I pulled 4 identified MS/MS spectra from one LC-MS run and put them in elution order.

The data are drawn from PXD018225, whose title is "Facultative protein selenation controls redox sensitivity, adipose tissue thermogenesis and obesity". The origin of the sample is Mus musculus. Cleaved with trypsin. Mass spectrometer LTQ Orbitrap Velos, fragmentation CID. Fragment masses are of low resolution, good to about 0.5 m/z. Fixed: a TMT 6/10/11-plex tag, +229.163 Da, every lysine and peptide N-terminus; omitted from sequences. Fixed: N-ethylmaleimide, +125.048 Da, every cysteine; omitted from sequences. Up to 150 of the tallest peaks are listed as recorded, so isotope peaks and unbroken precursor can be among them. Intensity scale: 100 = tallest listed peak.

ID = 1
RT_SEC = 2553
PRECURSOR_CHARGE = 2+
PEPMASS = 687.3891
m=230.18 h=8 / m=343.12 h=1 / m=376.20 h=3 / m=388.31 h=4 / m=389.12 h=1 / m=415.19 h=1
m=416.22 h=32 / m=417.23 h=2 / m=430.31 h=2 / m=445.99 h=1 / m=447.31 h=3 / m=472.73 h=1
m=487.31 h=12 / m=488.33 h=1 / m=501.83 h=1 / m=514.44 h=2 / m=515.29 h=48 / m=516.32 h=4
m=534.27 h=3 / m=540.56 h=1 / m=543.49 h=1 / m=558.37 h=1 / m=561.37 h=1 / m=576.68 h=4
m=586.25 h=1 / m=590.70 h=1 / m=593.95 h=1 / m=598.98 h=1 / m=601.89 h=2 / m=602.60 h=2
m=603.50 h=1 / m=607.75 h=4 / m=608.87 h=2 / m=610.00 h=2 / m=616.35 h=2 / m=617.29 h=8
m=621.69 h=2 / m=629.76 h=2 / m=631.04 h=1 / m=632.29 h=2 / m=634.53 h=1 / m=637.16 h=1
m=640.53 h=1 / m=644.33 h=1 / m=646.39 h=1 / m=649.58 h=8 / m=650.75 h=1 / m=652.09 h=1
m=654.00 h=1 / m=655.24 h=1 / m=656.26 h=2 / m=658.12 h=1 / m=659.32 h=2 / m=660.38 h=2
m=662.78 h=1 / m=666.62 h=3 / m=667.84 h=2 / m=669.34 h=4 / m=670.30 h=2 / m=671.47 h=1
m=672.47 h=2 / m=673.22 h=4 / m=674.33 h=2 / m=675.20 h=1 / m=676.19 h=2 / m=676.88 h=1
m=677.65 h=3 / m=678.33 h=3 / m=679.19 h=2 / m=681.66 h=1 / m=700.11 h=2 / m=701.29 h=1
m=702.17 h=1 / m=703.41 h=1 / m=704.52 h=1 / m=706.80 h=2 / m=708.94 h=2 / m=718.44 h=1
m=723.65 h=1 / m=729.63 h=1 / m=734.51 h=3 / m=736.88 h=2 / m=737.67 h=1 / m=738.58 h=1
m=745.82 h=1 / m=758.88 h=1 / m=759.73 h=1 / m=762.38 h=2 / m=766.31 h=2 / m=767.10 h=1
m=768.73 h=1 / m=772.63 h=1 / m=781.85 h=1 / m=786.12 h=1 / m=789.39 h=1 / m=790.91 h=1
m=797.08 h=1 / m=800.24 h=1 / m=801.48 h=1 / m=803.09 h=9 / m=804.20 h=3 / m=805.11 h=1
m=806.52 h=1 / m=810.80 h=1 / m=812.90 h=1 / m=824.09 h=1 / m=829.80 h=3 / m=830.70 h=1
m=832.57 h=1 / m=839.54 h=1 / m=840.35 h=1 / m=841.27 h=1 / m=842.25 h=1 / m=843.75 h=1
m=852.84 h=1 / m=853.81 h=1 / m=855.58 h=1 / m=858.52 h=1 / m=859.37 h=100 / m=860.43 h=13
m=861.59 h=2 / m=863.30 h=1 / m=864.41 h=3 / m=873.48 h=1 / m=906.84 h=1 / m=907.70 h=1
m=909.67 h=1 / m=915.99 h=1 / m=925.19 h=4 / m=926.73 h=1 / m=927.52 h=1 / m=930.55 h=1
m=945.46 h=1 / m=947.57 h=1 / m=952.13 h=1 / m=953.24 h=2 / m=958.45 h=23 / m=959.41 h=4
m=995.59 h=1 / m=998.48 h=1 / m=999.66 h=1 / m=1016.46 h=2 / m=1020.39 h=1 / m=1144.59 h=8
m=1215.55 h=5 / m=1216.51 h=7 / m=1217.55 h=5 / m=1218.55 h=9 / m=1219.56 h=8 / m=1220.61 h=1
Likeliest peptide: WVPCSAK
Probability correct: 0.99
Assigned peaks: 376.20 [y1], 388.31 [a1], 416.22 [b1], 417.23 [b1 M+1], 447.31 [y2], 487.31 [a2], 515.29 [b2], 534.27 [y3], 678.33 [precursor-H2O++], 859.37 [y5], 860.43 [y5 M+1], 958.45 [y6], 959.41 [y6 M+1]

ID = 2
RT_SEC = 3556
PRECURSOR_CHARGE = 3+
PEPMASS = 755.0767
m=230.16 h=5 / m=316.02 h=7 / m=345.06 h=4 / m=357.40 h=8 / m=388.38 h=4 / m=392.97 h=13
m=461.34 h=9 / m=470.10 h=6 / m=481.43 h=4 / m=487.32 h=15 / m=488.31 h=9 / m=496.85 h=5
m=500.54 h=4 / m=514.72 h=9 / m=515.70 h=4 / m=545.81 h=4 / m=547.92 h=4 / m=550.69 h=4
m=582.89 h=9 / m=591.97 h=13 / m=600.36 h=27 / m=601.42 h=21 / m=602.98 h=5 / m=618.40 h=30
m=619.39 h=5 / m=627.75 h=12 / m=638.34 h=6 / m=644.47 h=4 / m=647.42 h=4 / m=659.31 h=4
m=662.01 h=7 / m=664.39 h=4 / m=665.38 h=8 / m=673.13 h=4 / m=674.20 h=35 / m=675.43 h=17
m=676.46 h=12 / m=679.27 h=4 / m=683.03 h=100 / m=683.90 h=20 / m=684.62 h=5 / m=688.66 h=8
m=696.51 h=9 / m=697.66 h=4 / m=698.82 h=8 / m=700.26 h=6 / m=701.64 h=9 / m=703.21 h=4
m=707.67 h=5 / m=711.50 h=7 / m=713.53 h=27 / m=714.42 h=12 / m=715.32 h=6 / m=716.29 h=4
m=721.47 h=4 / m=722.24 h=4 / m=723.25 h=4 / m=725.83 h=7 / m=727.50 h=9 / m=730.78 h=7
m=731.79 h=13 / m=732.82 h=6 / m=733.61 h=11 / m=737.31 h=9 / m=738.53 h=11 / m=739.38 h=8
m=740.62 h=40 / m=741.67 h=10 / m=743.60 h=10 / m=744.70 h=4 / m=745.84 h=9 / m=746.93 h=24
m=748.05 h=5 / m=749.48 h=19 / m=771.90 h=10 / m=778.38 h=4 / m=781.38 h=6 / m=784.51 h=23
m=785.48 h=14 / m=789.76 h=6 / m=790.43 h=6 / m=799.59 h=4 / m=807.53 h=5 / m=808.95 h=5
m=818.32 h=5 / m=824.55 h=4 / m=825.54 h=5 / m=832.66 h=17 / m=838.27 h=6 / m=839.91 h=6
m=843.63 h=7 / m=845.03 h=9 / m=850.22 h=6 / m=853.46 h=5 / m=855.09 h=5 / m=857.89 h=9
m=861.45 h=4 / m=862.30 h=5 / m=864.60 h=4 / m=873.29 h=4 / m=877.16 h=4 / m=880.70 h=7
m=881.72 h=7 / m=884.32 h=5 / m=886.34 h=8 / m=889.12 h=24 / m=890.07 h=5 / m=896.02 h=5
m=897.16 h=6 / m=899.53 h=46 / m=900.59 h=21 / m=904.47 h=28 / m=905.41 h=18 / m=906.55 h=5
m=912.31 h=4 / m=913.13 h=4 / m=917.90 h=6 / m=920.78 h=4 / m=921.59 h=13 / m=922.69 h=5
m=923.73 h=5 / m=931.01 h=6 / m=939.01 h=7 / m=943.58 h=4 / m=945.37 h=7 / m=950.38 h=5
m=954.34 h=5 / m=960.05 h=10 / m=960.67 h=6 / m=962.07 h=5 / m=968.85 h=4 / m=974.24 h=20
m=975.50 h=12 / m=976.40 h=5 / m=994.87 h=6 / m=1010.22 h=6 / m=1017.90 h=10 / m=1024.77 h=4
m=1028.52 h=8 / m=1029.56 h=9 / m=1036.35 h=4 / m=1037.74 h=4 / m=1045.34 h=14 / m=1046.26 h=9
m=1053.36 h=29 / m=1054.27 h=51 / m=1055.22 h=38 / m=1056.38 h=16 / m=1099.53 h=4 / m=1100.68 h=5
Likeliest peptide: SAVLLADEATAAPMFTNRR
Probability correct: 0.99
Assigned peaks: 461.34 [y7++], 487.32 [b3], 582.89 [y10++], 591.97 [b10-H2O++], 600.36 [b4], 618.40 [y11++], 683.03 [y12++], 713.53 [b5], 714.42 [b5 M+1], 740.62 [y13++], 784.51 [b6], 785.48 [b6 M+1], 832.66 [y15++], 889.12 [y16++], 899.53 [b7], 900.59 [b7 M+1], 904.47 [y7-NH3], 905.41 [y7-NH3 M+1], 921.59 [y7], 922.69 [y7 M+1], 974.24 [y18++], 975.50 [y8-NH3], 976.40 [y8-NH3 M+1], 1028.52 [b8], 1045.34 [b18++], 1099.53 [b9]

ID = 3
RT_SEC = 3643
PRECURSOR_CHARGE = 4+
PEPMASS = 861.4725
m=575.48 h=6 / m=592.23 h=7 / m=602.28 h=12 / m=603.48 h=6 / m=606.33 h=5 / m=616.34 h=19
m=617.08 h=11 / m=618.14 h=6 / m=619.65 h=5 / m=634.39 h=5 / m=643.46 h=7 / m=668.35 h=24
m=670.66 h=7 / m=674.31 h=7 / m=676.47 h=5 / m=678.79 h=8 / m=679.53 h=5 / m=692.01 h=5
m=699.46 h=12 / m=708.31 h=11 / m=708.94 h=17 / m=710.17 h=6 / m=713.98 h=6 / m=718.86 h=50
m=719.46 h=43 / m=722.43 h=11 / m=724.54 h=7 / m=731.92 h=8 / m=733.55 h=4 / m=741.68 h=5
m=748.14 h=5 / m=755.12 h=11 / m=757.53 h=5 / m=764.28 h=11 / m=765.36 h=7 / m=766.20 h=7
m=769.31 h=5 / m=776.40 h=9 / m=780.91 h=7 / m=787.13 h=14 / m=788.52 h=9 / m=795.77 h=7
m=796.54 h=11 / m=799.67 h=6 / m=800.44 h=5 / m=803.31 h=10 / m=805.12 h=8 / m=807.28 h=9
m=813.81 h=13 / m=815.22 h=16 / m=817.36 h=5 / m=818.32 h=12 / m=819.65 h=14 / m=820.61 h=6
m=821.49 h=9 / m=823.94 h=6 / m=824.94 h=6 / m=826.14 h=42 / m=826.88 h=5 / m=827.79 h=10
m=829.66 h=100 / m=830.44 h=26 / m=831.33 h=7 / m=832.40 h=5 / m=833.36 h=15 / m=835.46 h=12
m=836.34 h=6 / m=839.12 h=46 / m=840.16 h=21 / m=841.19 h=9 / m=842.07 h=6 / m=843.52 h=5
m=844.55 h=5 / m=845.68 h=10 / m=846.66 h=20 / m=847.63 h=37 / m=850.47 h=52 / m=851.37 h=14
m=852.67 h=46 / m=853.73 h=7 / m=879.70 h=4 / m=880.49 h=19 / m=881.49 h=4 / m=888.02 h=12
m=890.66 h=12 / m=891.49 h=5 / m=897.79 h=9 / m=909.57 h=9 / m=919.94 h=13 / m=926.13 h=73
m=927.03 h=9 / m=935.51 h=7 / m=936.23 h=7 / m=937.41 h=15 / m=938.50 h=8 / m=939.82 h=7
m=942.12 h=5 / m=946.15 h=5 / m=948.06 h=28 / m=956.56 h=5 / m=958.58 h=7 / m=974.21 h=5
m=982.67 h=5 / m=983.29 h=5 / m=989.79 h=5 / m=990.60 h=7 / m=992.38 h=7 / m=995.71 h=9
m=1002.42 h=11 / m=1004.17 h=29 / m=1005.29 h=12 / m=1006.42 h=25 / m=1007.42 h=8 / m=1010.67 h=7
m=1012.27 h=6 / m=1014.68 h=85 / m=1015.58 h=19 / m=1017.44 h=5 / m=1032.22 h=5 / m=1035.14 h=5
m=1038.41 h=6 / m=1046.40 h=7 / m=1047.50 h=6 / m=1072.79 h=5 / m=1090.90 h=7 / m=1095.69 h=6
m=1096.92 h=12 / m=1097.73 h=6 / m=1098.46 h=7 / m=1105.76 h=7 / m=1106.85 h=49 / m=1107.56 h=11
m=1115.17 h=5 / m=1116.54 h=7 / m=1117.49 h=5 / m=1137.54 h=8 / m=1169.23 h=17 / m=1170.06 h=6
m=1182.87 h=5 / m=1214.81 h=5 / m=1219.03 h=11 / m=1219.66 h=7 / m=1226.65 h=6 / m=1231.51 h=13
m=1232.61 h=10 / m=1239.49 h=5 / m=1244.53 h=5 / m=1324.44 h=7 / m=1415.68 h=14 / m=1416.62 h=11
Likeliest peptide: DVSAPPPVSKPPAPTQPSPQPQIPCPAR
Probability correct: 0.99
Assigned peaks: 602.28 [b4], 668.35 [y5], 699.46 [b5], 718.86 [b10++], 796.54 [b6], 909.57 [y7], 1004.17 [y18++], 1006.42 [y8], 1007.42 [y8 M+1], 1014.68 [b16++], 1106.85 [b18++], 1231.51 [y10], 1232.61 [y10 M+1], 1415.68 [y12], 1416.62 [y12 M+1]

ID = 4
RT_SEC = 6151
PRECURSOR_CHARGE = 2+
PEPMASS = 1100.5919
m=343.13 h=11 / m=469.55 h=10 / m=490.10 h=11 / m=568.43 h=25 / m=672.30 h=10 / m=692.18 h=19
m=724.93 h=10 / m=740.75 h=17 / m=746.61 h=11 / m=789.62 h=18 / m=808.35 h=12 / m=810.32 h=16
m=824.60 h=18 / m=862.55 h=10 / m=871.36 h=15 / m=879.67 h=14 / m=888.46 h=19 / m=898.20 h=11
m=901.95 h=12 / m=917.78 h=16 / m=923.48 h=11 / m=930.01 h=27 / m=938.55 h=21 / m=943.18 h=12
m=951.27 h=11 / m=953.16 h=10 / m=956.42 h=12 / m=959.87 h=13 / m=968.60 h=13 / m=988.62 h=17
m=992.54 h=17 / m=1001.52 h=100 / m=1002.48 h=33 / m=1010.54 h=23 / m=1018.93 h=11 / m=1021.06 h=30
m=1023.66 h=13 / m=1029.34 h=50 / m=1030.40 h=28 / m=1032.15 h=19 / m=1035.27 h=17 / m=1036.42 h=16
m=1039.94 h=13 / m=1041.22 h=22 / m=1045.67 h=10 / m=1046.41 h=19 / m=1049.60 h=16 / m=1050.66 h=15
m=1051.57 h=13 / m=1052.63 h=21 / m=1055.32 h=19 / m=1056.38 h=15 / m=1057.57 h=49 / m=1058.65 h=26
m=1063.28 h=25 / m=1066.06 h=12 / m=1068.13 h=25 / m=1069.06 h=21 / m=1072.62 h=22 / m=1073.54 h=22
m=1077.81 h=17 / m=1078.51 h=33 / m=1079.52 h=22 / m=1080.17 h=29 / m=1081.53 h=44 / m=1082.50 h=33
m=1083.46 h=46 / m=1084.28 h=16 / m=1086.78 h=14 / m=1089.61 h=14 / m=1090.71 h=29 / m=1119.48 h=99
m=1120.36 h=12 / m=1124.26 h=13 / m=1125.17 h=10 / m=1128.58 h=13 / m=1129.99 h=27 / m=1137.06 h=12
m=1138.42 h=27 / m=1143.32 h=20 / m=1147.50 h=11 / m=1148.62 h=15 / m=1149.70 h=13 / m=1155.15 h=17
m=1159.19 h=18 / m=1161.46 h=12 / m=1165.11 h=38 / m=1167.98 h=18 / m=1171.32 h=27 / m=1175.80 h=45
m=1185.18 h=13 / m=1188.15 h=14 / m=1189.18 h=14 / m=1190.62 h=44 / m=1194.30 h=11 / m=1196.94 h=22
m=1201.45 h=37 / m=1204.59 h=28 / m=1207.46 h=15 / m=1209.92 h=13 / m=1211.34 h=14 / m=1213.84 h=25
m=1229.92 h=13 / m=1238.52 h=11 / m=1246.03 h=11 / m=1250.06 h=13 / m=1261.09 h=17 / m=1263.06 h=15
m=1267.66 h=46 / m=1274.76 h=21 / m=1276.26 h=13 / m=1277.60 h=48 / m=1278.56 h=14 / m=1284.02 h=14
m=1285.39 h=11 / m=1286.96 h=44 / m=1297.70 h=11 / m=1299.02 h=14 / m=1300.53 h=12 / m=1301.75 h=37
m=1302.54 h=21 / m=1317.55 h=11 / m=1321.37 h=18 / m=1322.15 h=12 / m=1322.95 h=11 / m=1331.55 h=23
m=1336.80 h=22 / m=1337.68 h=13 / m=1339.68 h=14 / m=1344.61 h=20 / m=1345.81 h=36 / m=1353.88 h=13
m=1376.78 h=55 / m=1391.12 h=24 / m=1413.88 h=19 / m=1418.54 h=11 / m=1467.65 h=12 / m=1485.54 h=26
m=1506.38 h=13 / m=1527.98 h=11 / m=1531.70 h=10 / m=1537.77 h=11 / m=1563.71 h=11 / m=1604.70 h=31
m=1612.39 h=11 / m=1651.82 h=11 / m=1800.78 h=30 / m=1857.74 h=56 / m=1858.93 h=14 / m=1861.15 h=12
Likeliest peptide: LGPVCVSAPASMLAVTSSR
Probability correct: 0.90
Assigned peaks: 343.13 [b1], 923.48 [b6], 992.54 [b7-H2O], 1010.54 [b7], 1081.53 [b8], 1082.50 [b8 M+1], 1119.48 [y11], 1120.36 [y11 M+1], 1190.62 [y12], 1277.60 [y13], 1278.56 [y13 M+1], 1376.78 [y14], 1467.65 [b12], 1604.70 [y15], 1651.82 [b14], 1800.78 [y17], 1857.74 [y18], 1858.93 [y18 M+1]